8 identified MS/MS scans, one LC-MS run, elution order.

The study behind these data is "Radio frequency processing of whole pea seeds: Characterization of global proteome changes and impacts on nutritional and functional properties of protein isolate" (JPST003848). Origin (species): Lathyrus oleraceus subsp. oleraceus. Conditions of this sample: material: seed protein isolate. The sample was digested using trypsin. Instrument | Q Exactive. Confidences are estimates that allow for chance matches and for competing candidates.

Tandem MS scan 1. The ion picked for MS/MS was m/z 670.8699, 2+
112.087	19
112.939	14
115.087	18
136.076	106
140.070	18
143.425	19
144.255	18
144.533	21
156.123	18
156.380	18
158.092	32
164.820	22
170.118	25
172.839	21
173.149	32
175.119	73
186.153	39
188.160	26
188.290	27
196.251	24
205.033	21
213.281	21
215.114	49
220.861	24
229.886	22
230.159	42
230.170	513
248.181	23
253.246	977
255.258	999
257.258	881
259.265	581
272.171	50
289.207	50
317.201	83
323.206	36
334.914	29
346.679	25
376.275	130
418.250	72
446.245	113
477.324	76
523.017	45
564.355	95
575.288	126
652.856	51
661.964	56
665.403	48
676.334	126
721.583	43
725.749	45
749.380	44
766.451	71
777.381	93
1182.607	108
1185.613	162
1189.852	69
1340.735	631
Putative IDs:
1. [+229.1629]-SEETTSTK[+229.1629], 0.99
Explained intensity: 31% | Bond coverage: 7 of 7
Peaks accounted for:
1340.74 prec
230.17 tag ion
376.28 y(1)
575.29 b(3)
676.33 b(4)
446.25 b(2)
564.36 y(3)
777.38 b(5)
317.20 b(1)
477.32 y(2)
418.25 a(2)
766.45 y(5)
289.21 a(1)
665.40 y(4)

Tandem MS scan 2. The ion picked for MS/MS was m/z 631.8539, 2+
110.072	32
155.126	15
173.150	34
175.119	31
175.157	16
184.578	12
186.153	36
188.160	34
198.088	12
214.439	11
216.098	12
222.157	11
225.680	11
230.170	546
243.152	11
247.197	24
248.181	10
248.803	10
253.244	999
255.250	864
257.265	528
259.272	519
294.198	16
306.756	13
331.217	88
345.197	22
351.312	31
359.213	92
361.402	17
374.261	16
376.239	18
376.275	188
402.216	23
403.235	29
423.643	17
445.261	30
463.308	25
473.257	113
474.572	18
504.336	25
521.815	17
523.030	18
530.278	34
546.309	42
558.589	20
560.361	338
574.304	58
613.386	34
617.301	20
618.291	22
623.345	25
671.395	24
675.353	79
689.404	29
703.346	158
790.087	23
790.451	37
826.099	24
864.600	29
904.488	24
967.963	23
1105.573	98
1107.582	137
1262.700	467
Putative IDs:
1. [+229.1629]-ENTEPSK[+229.1629], 0.99
Explained intensity: 37% | Bond coverage: 6 of 6
Peaks accounted for:
230.17 tag ion
1262.70 prec
560.36 y(3)
376.28 y(1)
703.35 b(4)
473.26 b(2)
359.21 b(1)
331.22 a(1)
675.35 a(4)
574.30 b(3)
546.31 a(3)
790.45 y(5)
445.26 a(2)
689.40 y(4)
623.35 prec-17(2+)
463.31 y(2)
671.40 y(4)-18
904.49 y(6)

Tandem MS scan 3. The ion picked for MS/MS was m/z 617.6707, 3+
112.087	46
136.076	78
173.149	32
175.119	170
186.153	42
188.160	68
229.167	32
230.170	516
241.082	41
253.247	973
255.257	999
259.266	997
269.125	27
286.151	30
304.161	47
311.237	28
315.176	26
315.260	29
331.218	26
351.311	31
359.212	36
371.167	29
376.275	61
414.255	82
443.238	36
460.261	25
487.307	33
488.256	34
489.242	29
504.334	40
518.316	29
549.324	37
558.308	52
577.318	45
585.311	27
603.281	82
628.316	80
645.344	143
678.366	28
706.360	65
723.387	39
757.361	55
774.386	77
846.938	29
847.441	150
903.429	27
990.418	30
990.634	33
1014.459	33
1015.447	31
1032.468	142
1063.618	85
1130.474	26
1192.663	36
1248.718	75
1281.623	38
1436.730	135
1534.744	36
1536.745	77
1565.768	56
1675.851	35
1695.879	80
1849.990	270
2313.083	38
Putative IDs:
1. [+229.1629]-EEDEEEK[+229.1629]QK[+229.1629], 0.90
Explained intensity: 14% | Bond coverage: 7 of 8
Peaks accounted for:
230.17 tag ion
603.28 b(3)
1248.72 y(6)
376.28 y(1)
504.33 y(2)
359.21 b(1)
488.26 b(2)
487.31 y(2)-17
990.63 y(4)
990.42 b(6)
331.22 a(1)
460.26 a(2)

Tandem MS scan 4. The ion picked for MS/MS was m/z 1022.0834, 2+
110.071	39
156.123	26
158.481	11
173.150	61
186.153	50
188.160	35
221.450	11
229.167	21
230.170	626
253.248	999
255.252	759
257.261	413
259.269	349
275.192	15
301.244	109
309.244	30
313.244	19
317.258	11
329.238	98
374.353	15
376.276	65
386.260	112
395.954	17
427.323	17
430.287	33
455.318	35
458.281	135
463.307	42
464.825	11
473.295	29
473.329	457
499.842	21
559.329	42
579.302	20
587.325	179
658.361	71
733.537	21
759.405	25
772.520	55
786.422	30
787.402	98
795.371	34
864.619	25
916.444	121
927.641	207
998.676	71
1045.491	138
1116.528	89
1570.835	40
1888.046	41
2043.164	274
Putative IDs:
1. [+229.1629]-VEEAEEEAPK[+229.1629]PK[+229.1629], 0.99
Explained intensity: 47% | Bond coverage: 10 of 11
Peaks accounted for:
230.17 tag ion
473.33 y(2)
2043.16 prec
927.64 y(4)
587.33 b(3)
1045.49 b(7)
458.28 b(2)
916.44 b(6)
301.24 a(1)
787.40 b(5)
329.24 b(1)
1116.53 b(8)
998.68 y(5)
658.36 b(4)
376.28 y(1)
559.33 a(3)
1570.84 b(10)
455.32 y(2)-18
430.29 a(2)
759.41 a(5)

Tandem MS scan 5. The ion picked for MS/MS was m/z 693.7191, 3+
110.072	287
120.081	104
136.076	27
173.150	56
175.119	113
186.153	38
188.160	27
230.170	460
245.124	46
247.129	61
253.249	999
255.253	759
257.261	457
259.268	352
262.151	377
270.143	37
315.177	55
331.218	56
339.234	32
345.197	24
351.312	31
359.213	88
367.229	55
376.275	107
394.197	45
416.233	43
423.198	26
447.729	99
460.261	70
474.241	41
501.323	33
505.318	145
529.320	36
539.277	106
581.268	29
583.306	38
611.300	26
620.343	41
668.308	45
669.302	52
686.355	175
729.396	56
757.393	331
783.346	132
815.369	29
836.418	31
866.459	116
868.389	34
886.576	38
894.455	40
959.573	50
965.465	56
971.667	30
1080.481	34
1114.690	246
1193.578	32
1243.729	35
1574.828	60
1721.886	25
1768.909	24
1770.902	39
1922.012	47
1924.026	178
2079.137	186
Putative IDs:
1. [+229.1629]-EGLK[+229.1629]LDESEDEK[+229.1629], 0.90
Explained intensity: 23% | Bond coverage: 10 of 11
Peaks accounted for:
230.17 tag ion
1114.69 b(6)
2079.14 prec
505.32 y(2)
376.28 y(1)
359.21 b(1)
1574.83 b(10)
965.47 y(6)
331.22 a(1)
416.23 b(2)
620.34 y(3)
886.58 b(4)
529.32 b(3)
1243.73 b(7)
1080.48 y(7)
501.32 a(3)
1193.58 y(8)
836.42 y(5)

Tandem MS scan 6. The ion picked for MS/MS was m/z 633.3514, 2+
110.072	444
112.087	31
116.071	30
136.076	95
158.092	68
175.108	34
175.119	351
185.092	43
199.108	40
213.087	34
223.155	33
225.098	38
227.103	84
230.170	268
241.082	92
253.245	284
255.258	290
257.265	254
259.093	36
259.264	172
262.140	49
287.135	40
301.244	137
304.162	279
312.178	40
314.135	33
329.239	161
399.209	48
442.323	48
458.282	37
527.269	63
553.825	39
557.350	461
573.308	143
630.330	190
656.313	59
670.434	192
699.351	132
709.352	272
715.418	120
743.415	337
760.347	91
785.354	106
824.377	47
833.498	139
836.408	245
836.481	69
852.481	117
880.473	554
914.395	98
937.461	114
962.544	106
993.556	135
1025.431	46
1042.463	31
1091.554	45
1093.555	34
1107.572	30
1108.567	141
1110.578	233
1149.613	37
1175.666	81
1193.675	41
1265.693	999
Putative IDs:
1. [+229.1629]-VLDIYEER, 0.99
Explained intensity: 42% | Bond coverage: 7 of 7
Peaks accounted for:
1265.69 prec
557.35 b(3)
175.12 y(1)
304.16 y(2)
709.35 y(5)
230.17 tag ion
670.43 b(4)
329.24 b(1)
833.50 b(5)
301.24 a(1)
937.46 y(7)
962.54 b(6)
136.08 imm(Y)
158.09 y(1)-17
442.32 b(2)
824.38 y(6)
287.14 y(2)-17
112.09 imm(R-17)

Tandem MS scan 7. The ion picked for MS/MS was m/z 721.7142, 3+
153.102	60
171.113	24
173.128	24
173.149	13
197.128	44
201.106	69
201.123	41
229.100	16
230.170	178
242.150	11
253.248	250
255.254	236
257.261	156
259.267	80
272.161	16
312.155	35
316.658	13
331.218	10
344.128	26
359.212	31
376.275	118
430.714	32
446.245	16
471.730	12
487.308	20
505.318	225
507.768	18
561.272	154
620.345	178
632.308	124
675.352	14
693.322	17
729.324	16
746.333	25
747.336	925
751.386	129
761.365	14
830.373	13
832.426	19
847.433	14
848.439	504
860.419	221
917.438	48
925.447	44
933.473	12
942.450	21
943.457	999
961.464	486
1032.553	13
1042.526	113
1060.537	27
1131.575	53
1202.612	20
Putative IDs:
1. [+229.1629]-ESDADITVAALPMDEK[+229.1629], 0.99
Explained intensity: 81% | Bond coverage: 15 of 15
Peaks accounted for:
943.46 b(7)-18
747.34 b(5)
848.44 y(5)
961.46 b(7)
505.32 y(2)
860.42 b(6)
620.35 y(3)
230.17 tag ion
561.27 b(3)
751.39 y(4)
632.31 b(4)
376.28 y(1)
1042.53 b(8)-18
201.11 int PM-28
1131.58 b(9)
201.12 int TV
359.21 b(1)
1060.54 b(8)
344.13 int PMD
173.13 int TV-28
171.11 int VA
487.31 y(2)-18
1202.61 b(10)
832.43 a(6)
229.10 int PM
272.16 int TVA
446.25 b(2)
729.32 b(5)-18
1032.55 y(7)
933.47 a(7)
242.15 int VAA
331.22 a(1)

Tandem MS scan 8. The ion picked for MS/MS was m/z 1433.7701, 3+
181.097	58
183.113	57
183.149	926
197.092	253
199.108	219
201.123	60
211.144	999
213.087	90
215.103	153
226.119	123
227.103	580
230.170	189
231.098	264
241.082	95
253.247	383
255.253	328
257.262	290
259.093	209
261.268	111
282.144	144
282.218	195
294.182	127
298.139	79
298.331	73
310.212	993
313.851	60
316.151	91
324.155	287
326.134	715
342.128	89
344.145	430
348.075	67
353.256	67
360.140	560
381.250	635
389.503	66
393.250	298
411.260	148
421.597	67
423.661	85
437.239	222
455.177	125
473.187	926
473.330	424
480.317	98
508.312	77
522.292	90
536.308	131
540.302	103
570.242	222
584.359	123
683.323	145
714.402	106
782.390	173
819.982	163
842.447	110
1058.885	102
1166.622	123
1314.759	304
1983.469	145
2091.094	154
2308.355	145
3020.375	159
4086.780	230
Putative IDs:
1. [+42.0106]-ATEEPIVAVESVPEPIVTEPTTVTEPQVPEK[+229.1629]EEPK[+229.1629], 0.90
Explained intensity: 51% | Bond coverage: 9 of 34
Peaks accounted for:
310.21 int PIV
473.19 b(4)
326.13 b(3)-18
381.25 int PIVA
360.14 int TEE
344.15 b(3)
473.33 y(2)
1314.76 y(7)
324.16 int PEP
197.09 b(2)-18
570.24 b(5)
437.24 int PEPI
230.17 tag ion
782.39 b(7)
819.98 y(10)(2+)
215.10 b(2)
411.26 int PIVT
683.32 b(6)
536.31 int PEPIV
455.18 b(4)-18
584.36 y(3)-18
842.45 int PEK[+229.1629]EE
540.30 int PIVTE
480.32 int PIVAV
316.15 a(3)
342.13 int TEE-18